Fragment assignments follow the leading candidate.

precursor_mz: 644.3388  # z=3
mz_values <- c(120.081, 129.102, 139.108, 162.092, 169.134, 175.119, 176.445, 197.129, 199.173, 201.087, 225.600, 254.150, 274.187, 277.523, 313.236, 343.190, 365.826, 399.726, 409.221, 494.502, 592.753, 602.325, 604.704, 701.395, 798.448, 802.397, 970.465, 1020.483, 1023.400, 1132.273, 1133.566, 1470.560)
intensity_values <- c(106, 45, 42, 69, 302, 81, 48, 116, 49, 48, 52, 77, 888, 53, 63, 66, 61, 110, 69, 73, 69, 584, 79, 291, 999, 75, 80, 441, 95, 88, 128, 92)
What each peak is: y8 798.448 | y2 274.187 | y6 602.325 | b9 1020.483 | internal PV-28 169.134 | y7 701.395 | b10 1133.566 | internal PV 197.129 | y8^2 399.726 | imm(F) 120.081 | y1 175.119 | b3-18 254.150 | b7-18 802.397 | b4 409.221 | internal AE 201.087
Interpretation: VTAHYFTAELPVGVGDVR (prob. 90%)
Modified residues: none | Molecular formula: C88H135N23O26 | Monoisotopic mass: 1929.9949 Da | Precursor mass error: -0.2 ppm | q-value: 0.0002 | Observed mass: 1929.995 Da

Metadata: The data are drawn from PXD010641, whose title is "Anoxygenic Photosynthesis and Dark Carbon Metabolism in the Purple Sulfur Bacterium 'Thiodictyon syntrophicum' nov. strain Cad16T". This one is from Candidatus Thiodictyon syntrophicum str. Cad16. Experimental condition: strain: Cad16T; genome: GCA_002813775.1; material: cells from in situ dialysis bag culture; medium: autotrophic Pfennig's medium II; setting: Lake Cadagno chemocline, in situ. Proteins were digested with trypsin. Instrument: Q Exactive (fragmentation by HCD).